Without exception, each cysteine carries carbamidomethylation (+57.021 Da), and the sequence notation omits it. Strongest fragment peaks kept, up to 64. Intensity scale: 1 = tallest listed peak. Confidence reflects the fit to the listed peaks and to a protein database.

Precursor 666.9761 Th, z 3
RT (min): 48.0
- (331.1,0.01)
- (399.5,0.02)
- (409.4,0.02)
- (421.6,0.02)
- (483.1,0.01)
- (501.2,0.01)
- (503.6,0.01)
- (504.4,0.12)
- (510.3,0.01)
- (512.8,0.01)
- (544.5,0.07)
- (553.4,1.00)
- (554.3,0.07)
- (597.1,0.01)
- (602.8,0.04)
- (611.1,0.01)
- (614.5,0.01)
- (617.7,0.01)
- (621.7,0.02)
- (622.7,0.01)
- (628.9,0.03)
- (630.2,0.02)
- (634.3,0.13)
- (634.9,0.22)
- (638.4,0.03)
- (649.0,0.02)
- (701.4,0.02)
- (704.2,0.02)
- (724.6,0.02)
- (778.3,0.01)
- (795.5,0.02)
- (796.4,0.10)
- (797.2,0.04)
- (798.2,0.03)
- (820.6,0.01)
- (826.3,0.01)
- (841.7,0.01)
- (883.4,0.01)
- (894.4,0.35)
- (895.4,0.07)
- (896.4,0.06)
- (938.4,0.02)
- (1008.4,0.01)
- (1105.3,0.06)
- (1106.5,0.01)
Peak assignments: y8++ 421.6, y10++ +PS[+79.9663] 553.4, y11++ +V 602.8, y12++ +A 638.4, y13++ +M 704.2, b6 724.6, b7 +A 795.5, b8 +V 894.4, y10-H3PO4++ 504.4, y10-H2O++ 544.5, y15++ or b8-H3PO4 796.4, p-H3PO4+++ 634.3, b8 iso1 895.4
Plausible peptides:
1) LKS[+79.9663]PSMAVPS[+79.9663]PGWVASPK: 80%
2) LKSPS[+79.9663]MAVPS[+79.9663]PGWVASPK: 10%
3) LKS[+79.9663]PSMAVPSPGWVAS[+79.9663]PK: 5%
Too few site-determining ions to place the modification firmly.

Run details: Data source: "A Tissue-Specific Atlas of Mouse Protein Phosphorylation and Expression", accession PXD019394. Organism(s): Mus musculus. The sample: run type: fraction series; material: testis; extract: phosphopeptides, SCX-IMAC enrichment; fraction: 5. The proteins underwent trypsin digestion. Measured on LTQ Orbitrap (CID). MS2 resolution: low (0.5 m/z tolerance).